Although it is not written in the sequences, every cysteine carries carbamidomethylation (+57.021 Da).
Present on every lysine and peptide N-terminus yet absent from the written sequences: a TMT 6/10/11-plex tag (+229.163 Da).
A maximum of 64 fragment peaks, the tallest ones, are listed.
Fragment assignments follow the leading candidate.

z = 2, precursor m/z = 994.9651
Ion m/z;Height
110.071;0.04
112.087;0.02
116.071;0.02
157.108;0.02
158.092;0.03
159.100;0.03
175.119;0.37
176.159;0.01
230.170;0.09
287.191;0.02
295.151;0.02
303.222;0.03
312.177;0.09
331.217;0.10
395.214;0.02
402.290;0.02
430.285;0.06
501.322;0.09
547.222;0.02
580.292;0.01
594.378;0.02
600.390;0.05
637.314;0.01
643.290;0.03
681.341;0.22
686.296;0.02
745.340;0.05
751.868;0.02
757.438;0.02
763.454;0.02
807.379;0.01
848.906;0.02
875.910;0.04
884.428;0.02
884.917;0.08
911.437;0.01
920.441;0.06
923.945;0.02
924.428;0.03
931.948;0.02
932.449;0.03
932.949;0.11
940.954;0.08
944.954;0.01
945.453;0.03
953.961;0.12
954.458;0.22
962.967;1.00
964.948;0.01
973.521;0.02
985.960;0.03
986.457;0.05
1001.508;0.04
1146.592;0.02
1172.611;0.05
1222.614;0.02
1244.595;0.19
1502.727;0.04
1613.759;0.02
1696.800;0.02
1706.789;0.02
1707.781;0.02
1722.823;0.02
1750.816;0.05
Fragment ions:
* 110.07 = immonium H
* 112.09 = immonium R-NH3
* 157.11 = y1-H2O
* 158.09 = y1-NH3
* 175.12 = y1
* 230.17 = whole tag
* 295.15 = y2-NH3
* 303.22 = a1
* 312.18 = y2
* 331.22 = b1
* 395.21 = y3-CH4SO
* 402.29 = a2
* 430.29 = b2
* 501.32 = b3
* 580.29 = y5-CH4SO
* 600.39 = b4
* 681.34 = y6-CH4SO
* 745.34 = y6
* 763.45 = b5
* 924.43 = y8-CH4SO
* 962.97 = precursor-CH4SO^2
* 985.96 = precursor-H2O^2
* 986.46 = precursor-NH3^2
* 1001.51 = b7
* 1244.60 = b9
* 1613.76 = b13-CH4SO
* 1750.82 = b14-CH4SO
Interpretation: TVAVYSEQDTGQM[Oxidation]HR and a sodium ion in place of a proton (+21.982 Da), position not fixed by the fragments
Chance of being right: 90%
Precursor neutral mass: 1987.916 Da

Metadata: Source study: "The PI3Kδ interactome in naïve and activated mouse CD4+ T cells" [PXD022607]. Material from Mus musculus was analysed. Experimental condition: material: CD4+ T cell blasts; extract: streptavidin affinity purification; mixed: p110δ-AviTag vs control pull-down, unstimulated vs TCR-stimulated. Protease: trypsin. Fragmentation was carried out by HCD, with Q Exactive Plus as the instrument.